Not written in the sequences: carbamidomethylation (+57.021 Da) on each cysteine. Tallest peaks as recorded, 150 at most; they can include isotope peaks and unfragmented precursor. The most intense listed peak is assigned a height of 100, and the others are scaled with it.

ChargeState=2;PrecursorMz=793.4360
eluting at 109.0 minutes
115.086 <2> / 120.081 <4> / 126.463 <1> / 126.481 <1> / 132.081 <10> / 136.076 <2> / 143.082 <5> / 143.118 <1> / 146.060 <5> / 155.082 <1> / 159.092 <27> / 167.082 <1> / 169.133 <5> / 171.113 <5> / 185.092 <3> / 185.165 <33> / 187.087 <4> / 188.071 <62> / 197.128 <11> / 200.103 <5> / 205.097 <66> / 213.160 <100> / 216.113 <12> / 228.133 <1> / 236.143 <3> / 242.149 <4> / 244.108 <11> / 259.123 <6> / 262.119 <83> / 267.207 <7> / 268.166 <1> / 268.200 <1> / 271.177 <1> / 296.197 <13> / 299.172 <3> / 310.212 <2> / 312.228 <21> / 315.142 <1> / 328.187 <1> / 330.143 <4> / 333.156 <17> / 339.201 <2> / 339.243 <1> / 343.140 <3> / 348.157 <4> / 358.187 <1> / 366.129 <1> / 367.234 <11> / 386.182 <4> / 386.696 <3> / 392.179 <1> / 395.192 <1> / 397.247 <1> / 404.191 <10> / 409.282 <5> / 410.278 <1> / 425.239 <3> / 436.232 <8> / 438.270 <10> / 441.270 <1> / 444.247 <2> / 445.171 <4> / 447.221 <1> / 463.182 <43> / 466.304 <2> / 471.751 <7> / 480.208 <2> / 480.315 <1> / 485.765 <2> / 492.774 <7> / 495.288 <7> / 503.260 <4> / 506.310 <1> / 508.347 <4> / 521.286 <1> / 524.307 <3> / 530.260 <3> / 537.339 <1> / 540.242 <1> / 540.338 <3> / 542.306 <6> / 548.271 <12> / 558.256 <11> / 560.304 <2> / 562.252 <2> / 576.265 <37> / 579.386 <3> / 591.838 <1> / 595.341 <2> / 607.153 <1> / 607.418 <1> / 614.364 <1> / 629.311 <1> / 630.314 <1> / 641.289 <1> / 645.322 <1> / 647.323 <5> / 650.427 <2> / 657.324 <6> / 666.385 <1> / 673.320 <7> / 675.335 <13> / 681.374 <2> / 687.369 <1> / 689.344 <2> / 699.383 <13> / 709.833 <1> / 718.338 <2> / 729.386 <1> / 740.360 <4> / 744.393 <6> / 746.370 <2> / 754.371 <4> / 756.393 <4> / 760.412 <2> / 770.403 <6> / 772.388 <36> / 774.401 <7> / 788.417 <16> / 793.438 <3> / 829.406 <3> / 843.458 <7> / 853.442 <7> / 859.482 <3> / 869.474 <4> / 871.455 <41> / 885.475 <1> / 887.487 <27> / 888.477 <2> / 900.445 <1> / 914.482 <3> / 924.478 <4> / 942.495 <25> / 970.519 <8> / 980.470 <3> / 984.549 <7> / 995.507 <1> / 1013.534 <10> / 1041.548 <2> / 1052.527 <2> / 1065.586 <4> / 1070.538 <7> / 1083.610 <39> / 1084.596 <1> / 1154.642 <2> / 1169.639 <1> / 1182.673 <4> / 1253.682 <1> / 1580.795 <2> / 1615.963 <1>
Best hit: VLVPSYDLPVVAAGW
Probability correct: 99%
Alternatives: nothing close
Chemical formula: C77H116N16O20
Precursor mass error: +1.4 ppm
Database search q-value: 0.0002
Precursor neutral mass: 1584.857 Da
Peak identities: b2 (213.16), y2 (262.12), y1 (205.10), PSYD internal (463.18), b10 (1083.61), PSYDL internal (576.27), a2 (185.17), b8 (887.49), imm. W (159.09), b3 (312.23), y3 (333.16), PVV internal (296.20), y7 (699.38), y2-H2O (244.11), PVVA internal (367.23), VP internal (197.13), PVVAA internal (438.27), y4 (404.19), b7 (774.40), PSYDLP internal (673.32), b9 (984.55), VA internal (171.11), AAG internal (200.10), VP-CO internal (169.13), AA internal (143.08), b4 (409.28), b8-H2O (869.47), b10-H2O (1065.59), y5 (503.26), b7-H2O (756.39), PSY internal (348.16), b11 (1182.67), y1-H2O (187.09), VAA internal (242.15), PSY-H2O internal (330.14), y4-H2O (386.18), p++ (793.44), VAAG internal (299.17), PS internal (185.09), DLPV internal (425.24), imm. Y (136.08), LVP internal (310.21), AA-CO internal (115.09), y3-H2O (315.14), SYD internal (366.13), PS-H2O internal (167.08), LVPS internal (397.25), VA-CO internal (143.12), YDL internal (392.18), VPSY internal (447.22)

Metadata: The sample material stems from Sordaria macrospora. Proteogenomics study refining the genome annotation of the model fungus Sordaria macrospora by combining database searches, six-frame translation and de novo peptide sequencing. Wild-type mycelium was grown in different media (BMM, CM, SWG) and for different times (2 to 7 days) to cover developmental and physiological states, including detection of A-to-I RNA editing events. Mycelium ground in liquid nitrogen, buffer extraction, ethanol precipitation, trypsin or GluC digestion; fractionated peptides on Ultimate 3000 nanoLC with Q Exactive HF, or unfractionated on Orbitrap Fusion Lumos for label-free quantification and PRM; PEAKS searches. Conditions of this sample: strain: R19027 (wild type); genotype: wild type; genome: PRJNA391581; material: mycelium; time: 7 days; medium: BMM liquid medium; method: trypsin digestion, pH 8. The enzyme used for digestion was trypsin.